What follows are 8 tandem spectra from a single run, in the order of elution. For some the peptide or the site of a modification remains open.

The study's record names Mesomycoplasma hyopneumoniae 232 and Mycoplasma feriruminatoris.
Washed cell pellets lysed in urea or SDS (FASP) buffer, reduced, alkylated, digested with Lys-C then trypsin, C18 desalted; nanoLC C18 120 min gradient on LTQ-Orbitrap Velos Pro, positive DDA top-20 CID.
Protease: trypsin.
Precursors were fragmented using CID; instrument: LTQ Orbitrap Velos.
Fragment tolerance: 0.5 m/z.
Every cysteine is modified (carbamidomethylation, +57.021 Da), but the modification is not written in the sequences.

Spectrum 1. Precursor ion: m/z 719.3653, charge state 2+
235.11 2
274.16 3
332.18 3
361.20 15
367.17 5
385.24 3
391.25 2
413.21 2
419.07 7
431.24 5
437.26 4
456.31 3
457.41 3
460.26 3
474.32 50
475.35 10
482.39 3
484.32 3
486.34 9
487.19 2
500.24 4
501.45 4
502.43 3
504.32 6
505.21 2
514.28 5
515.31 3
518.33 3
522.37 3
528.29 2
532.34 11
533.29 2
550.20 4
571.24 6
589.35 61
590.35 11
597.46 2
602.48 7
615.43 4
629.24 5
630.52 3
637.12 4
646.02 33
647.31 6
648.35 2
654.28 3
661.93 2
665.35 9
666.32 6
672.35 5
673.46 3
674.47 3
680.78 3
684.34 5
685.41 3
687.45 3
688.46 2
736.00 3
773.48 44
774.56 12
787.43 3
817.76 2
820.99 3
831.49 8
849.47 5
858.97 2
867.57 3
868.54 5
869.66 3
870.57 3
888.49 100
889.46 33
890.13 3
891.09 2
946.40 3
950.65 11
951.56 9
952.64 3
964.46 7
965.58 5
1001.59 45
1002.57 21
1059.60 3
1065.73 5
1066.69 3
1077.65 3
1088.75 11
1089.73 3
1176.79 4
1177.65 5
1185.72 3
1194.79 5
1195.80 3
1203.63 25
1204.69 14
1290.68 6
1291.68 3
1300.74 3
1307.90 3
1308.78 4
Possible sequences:
1. FSN[+0.9840]SIDALDLSVR - firm
Chemical formula: C62H100N16O23
Calculated mass: 1436.7147 Da
Matched intensity: 71%
Measured neutral mass: 1436.716 Da
Residues whose order the peaks leave open: A7-L8, V12-R13
Fragment ions: b2 at 235.11, y2 at 274.16, b3-18 at 332.18, y3 at 361.20, b4 at 437.26, y4-18 at 456.31, y4 at 474.32, y4 13C at 475.35, a5 at 522.37, b5-18 at 532.34, b5 at 550.20, y5 at 589.35, y5 13C at 590.35, y12^2+ at 646.02, b6-18 at 647.31, b6 at 665.35, y7 at 773.48, y7 13C at 774.56, b8-18 at 831.49, b8 at 849.47, y8-18 at 870.57, y8 at 888.49, y8 13C at 889.46, b9-18 at 946.40, b9 at 964.46, b9 13C at 965.58, y9 at 1001.59, y9 13C at 1002.57, b10-18 at 1059.60, b10 at 1077.65, y10 at 1088.75, y10 13C at 1089.73, y11-18 at 1185.72, y11 at 1203.63, y11 13C at 1204.69, y12 at 1290.68, y12 13C at 1291.68

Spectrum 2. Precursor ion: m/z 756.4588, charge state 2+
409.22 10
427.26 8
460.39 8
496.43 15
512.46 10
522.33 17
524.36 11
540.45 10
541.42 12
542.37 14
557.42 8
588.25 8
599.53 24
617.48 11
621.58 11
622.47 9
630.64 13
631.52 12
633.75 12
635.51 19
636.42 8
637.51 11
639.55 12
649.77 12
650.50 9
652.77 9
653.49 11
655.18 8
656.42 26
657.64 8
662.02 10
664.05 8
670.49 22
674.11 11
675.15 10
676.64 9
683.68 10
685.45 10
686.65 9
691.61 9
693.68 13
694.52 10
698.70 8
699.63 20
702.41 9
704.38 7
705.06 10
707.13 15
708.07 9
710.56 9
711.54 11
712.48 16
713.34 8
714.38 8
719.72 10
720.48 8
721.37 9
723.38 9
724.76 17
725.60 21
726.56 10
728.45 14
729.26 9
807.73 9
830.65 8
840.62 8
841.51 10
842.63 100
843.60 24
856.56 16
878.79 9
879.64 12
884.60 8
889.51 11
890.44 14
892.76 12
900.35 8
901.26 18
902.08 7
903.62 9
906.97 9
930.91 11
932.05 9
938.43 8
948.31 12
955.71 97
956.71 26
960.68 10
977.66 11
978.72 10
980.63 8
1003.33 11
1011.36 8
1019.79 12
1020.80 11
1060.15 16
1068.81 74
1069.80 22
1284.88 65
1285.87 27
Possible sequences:
1. NIN[+0.9840]TILVSPVIVTK - good
2. N[+0.9840]INTILVSPVIVTK - speculative
Chemical formula: C69H122N16O21
Calculated mass: 1510.8970 Da
Matched intensity: 39%
Measured neutral mass: 1510.903 Da
Residues whose order the peaks leave open: N3-T4, V7-S8, P9-V10, I11-K14
Fragment ions (top candidate): b4-17 at 427.26, y4 at 460.39, y5-18 at 541.42, b5 at 557.42, b6-17 at 653.49, y6 at 656.42, b6 at 670.49, y13^2+ at 699.63, y8 at 842.63, y8 13C at 843.60, b8 at 856.56, y9 at 955.71, y9 13C at 956.71, y10 at 1068.81, y10 13C at 1069.80, y12 at 1284.88, y12 13C at 1285.87

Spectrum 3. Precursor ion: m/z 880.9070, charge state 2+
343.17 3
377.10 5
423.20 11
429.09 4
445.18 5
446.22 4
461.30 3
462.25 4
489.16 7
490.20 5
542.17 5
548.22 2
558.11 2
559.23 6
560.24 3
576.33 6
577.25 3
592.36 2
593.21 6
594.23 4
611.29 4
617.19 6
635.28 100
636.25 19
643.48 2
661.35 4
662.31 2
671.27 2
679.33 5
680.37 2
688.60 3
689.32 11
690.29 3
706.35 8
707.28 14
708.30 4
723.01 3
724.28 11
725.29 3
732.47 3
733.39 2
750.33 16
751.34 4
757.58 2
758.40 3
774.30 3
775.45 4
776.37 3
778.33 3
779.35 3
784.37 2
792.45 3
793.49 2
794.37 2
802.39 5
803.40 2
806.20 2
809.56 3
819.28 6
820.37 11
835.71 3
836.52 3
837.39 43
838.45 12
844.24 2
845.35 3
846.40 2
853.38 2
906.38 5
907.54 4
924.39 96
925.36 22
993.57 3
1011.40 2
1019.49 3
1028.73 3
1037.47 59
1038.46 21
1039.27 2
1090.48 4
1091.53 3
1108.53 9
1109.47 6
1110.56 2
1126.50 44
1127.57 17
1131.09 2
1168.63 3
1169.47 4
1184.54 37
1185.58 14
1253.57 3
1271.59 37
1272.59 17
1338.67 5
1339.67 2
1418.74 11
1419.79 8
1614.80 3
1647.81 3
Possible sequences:
1. IN[+0.9840]NFSFLSSDPDFEK - tentative
2. INN[+0.9840]FSFLSSDPDFEK - speculative
Measured neutral mass: 1759.799 Da
Fragment ions (top candidate): b3 at 343.17, y3 at 423.20, a4 at 462.25, b5-18 at 559.23, y5 at 635.28, y5 13C at 636.25, b6-18 at 706.35, b6-17 at 707.28, b6-17 13C at 708.30, b6 at 724.28, b6 13C at 725.29, y6 at 750.33, y6 13C at 751.34, b7-17 or y7-17 at 820.37, y7 at 837.39, y7 13C at 838.45, y8 at 924.39, y8 13C at 925.36, b9 at 1011.40, y9-18 at 1019.49, y9 at 1037.47, y9 13C at 1038.46, b10-18 at 1108.53, b10 at 1126.50, b10 13C at 1127.57, y10 at 1184.54, y10 13C at 1185.58, y11-18 at 1253.57, y11 at 1271.59, y11 13C at 1272.59, b12 at 1338.67, b12 13C at 1339.67, y12 at 1418.74, y12 13C at 1419.79, b14 at 1614.80

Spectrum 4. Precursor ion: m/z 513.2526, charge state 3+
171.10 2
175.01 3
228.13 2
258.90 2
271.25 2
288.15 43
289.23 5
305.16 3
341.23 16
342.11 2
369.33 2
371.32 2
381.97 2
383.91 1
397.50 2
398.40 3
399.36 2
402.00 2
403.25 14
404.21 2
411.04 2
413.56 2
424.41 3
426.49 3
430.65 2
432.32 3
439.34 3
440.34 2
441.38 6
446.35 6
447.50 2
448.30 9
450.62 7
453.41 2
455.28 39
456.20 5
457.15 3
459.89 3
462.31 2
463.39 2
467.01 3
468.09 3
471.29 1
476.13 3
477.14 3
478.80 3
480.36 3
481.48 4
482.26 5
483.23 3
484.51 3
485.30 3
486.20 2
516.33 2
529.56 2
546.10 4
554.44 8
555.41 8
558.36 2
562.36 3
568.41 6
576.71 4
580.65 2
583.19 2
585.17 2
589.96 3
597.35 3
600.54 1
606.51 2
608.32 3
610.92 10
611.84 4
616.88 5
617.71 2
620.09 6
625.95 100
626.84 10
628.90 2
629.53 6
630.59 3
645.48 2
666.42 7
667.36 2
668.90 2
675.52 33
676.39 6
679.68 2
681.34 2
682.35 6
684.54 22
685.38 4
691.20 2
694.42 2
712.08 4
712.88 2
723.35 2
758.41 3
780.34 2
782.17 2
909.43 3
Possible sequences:
1. GLEEVDVELIDLR plus a calcium ion in place of two protons (+37.947 Da), site not determined - good
Measured neutral mass: 1536.736 Da
Fragment ions: y2 at 288.15, y3 at 403.25, y3 13C at 404.21, y7^2+ at 448.30, b8^2+ at 455.28, y9^2+ at 555.41, y10-18^2+ at 610.92, b11^2+ at 625.95, y5 at 629.53, y5 13C at 630.59, y11-18^2+ at 675.52, y11^2+ at 684.54, b8 at 909.43

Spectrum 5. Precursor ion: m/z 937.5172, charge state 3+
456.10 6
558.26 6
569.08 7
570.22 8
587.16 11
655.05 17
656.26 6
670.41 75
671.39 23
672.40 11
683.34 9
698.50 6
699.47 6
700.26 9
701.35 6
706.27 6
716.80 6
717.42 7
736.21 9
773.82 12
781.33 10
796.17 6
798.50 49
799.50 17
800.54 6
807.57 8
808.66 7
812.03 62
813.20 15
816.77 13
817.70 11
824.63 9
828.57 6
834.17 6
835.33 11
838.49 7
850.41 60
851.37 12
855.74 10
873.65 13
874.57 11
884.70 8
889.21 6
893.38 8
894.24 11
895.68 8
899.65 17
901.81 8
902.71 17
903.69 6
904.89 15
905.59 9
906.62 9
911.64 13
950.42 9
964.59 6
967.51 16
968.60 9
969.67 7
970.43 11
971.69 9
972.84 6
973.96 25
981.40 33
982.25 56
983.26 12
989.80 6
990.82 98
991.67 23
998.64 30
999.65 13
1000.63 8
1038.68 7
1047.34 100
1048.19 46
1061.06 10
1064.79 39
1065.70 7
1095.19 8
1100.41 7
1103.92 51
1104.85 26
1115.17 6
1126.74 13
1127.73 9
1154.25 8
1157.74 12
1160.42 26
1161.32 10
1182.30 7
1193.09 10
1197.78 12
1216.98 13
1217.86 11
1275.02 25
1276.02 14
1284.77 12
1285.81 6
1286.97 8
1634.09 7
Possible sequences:
1. NFN[+0.9840]NLIIHPLSN[+0.9840]FSAQSIKPLALTR - speculative
2. N[+0.9840]FNNLIIHPLSNFSAQSIKPLALTR at M+1 - speculative
3. N[+0.9840]FNNLIIHPLSN[+0.9840]FSAQSIKPLALTR - speculative
4. NFNN[+0.9840]LIIHPLSN[+0.9840]FSAQSIKPLALTR - speculative
Measured neutral mass: 2809.530 Da
Fragment ions (top candidate): y6 at 670.41, y6 13C at 671.39, b6 at 717.42, y7 at 798.50, y7 13C at 799.50, b14^2+ at 807.57, y23^3+ at 850.41, y24^3+ at 899.65, y8 at 911.64, b17^2+ or b8-17 at 950.42, b8 at 967.51, b8 13C at 968.60, y18-18^2+ at 982.25, y18^2+ at 990.82, y9 at 998.64, y9 13C at 999.65, y19-18^2+ at 1038.68, y19^2+ at 1047.34, y20-18^2+ at 1095.19, y20^2+ at 1103.92, y10 at 1126.74, y10 13C at 1127.73, y11 at 1197.78, y12 at 1284.77, y12 13C at 1285.81

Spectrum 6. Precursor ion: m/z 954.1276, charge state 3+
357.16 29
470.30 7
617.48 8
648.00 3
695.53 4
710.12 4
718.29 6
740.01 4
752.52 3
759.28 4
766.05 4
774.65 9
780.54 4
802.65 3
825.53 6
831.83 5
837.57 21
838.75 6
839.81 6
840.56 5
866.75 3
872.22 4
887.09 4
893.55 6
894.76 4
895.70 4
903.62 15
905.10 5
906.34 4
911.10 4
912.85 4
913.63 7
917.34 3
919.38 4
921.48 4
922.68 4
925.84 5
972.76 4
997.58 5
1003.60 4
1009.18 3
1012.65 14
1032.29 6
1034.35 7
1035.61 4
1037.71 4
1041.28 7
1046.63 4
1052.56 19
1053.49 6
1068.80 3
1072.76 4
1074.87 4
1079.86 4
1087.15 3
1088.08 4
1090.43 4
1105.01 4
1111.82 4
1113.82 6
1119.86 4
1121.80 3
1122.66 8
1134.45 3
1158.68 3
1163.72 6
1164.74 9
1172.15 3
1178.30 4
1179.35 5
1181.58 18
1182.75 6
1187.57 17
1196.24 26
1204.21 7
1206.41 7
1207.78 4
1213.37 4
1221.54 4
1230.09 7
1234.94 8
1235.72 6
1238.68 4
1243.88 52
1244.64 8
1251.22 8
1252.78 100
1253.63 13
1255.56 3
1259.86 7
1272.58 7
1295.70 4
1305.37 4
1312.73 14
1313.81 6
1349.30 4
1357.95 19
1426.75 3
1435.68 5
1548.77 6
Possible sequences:
1. NDIN[+0.9840]GKLTDNADYLMENTGYFIPLK - tentative
2. NDINGKLTDN[+0.9840]ADYLMENTGYFIPLK - speculative
Measured neutral mass: 2859.361 Da
Fragment ions (top candidate): y3 at 357.16, y4 at 470.30, y5 at 617.48, b14^2+ at 774.65, y6 at 780.54, y7 at 837.57, y7 13C at 838.75, b18^2+ at 1012.65, y9 at 1052.56, y9 13C at 1053.49, y20-18^2+ or y10-17 at 1164.74, y10 at 1181.58, y10 13C at 1182.75, b21^2+ at 1196.24, b22-18^2+ at 1243.88, b22^2+ at 1252.78, b12 at 1272.58, y11 at 1312.73, y11 13C at 1313.81, b24^2+ at 1357.95, b13 at 1435.68, b14 at 1548.77

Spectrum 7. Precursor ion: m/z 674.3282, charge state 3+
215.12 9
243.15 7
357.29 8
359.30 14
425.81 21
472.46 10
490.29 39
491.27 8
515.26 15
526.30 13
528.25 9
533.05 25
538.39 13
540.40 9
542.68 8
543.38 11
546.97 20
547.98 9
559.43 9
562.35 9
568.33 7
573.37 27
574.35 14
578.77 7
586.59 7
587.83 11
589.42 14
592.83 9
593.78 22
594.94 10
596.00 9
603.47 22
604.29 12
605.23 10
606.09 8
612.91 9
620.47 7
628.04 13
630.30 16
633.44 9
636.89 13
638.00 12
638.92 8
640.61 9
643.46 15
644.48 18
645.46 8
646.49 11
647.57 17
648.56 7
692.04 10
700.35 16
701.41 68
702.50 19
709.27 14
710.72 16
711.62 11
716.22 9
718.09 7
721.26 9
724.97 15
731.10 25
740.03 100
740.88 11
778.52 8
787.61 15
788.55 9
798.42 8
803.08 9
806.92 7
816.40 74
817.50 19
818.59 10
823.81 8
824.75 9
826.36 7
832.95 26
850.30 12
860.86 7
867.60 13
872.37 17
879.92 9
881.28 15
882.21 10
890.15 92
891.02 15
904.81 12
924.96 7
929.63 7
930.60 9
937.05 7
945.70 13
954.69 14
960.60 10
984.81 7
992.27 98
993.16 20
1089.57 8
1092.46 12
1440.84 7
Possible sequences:
1. IENWPGDEIIDGATLALR with a calcium ion in place of two protons (+37.947 Da); the site is not settled - good
Measured neutral mass: 2019.963 Da
Fragment ions: a2 at 215.12, b2 at 243.15, b3 at 357.29, y3 at 359.30, y4 at 472.46, b8^2+ at 490.29, b4-17 at 526.30, b4 at 543.38, b9^2+ at 546.97, y5 at 573.37, y11^2+ at 586.59, b10^2+ at 603.47, y6 at 644.48, y6 13C at 645.46, y7 at 701.41, y7 13C at 702.50, b13^2+ at 724.97, y14^2+ at 740.03, y8-18 at 798.42, y8 at 816.40, y8 13C at 817.50, y15^2+ at 832.95, b7 at 850.30, b16^2+ at 867.60, y16^2+ at 890.15, y9 at 929.63, y17^2+ at 954.69, b9 at 1092.46

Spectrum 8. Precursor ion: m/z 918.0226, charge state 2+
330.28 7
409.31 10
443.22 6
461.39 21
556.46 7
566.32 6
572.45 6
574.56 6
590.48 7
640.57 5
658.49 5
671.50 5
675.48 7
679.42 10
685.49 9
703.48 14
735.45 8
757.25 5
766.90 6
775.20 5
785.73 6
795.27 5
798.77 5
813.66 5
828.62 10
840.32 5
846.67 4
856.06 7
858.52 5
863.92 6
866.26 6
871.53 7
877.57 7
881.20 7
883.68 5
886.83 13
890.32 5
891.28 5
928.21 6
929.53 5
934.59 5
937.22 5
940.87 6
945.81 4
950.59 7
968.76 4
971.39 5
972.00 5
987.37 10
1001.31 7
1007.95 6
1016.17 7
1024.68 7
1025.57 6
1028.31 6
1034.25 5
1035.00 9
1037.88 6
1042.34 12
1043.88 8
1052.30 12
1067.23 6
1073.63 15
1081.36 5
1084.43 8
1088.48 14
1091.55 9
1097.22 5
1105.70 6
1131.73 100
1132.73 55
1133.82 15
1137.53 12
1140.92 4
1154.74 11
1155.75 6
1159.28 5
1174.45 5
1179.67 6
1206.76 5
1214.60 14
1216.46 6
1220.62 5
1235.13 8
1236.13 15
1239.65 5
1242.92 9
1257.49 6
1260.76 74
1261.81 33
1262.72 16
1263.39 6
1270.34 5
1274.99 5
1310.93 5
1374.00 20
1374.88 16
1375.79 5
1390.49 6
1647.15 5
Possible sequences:
1. FSLLIEPEILLTGFNK at M+1 - firm
Chemical formula: C88H140N18O24
Calculated mass: 1833.0288 Da
Matched intensity: 41%
Measured neutral mass: 1834.031 Da (M+1 peak)
Residues whose order the peaks leave open: F1-L4, P7-E8, T12-K16
Fragment ions: b3-18 at 330.28, b4 at 461.39, b5-18 at 556.46, y5 at 566.32, b5 at 574.56, a6 at 675.48, y6 at 679.42, b6-18 at 685.49, b6 at 703.48, b8 at 929.53, b9-18 at 1024.68, y10 at 1131.73, y10 13C at 1132.73, b10 at 1155.75, y11 at 1260.76, y11 13C at 1261.81, y12 at 1374.00, y12 13C at 1374.88